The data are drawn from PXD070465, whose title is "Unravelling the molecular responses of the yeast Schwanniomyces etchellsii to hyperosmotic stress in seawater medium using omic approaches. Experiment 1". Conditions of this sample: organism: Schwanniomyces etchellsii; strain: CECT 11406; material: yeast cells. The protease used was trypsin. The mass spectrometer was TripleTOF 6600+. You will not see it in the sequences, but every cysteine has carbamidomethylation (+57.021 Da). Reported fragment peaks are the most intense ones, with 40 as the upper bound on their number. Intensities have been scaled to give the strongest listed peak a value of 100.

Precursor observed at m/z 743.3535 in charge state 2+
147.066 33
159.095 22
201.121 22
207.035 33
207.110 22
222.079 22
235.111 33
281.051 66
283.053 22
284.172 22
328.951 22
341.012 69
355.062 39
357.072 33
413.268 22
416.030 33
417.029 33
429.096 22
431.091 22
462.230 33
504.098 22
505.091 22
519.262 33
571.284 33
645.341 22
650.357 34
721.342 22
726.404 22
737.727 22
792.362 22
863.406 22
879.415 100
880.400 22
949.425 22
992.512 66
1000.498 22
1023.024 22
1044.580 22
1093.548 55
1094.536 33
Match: ASFSTLSSWGPSMK - high, 90%
PTMs: none
Calculated monoisotopic mass: 1484.6970 Da
Precursor mass error: -3.0 ppm
Cleavages seen: 5 of 13
Peak identities: W immonium (159.095), y4 (462.230), y5 (519.262), y7 (792.362), y8 (879.415), b9-H2O (949.425), y10 (1093.548)